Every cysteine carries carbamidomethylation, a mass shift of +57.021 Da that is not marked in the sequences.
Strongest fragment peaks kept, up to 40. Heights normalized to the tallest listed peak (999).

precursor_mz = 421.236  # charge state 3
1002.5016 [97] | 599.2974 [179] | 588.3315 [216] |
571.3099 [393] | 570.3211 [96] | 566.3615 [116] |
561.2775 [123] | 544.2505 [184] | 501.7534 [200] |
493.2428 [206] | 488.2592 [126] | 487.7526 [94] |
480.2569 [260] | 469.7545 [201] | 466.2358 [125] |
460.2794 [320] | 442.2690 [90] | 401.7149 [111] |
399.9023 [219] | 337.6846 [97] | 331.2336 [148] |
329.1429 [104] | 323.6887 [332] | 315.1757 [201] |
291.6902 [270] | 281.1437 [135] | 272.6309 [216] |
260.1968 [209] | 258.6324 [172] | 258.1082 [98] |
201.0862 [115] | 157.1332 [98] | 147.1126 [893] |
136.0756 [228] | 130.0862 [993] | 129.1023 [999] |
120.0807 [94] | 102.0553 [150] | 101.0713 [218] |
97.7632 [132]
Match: KRM[+15.9949]EIQEAIK
Estimated probability: 99%
Calculated monoisotopic mass: 1260.6860 Da | Intensity explained: 73% | Bonds covered: 6 of 9 | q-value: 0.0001 | Protein match: SWI/SNF-related matrix-associated actin-dependent regulator of chromatin subfamily D member 2 (SMARCD2, Q92925) | Protein's organism: Homo sapiens | Order not shown by the fragments: K1-E4
Ions assigned: y1 (147.1126); y2 (260.1968); y3 (331.2336); y4 (460.2794); y5 (588.3315); b4 (561.2775); b4^2 (281.1437); b5^2 (337.6846); b6^2 (401.7149); b7^2 (466.2358); b8 (1002.5016); b8^2 (501.7534); y1-18 (129.1023); y1-17 (130.0862); y4-18 (442.2690); y5-18 (570.3211); y5-17 (571.3099); b4-17 (544.2505); b4-17^2 (272.6309); b8-17^2 (493.2428); precursor-64^3 (399.9023); int. EA (201.0862); int. QE (258.1082); int. QEA (329.1429); immonium Q (101.0713); immonium E (102.0553)

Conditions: Organism(s): Homo sapiens. CD4 T cells lysed in Triton buffer; anti-PKCθ immunoprecipitation on protein G beads; 1D SDS-PAGE, 6 gel regions in-gel trypsin digested; nanoLC C18 40 cm, Q Exactive Plus DDA top10 HCD; fractions merged in search. Conditions of this sample: material: primary CD4 T cells; extract: anti-PKCθ immunoprecipitation. The peptides come from proteins digested with trypsin.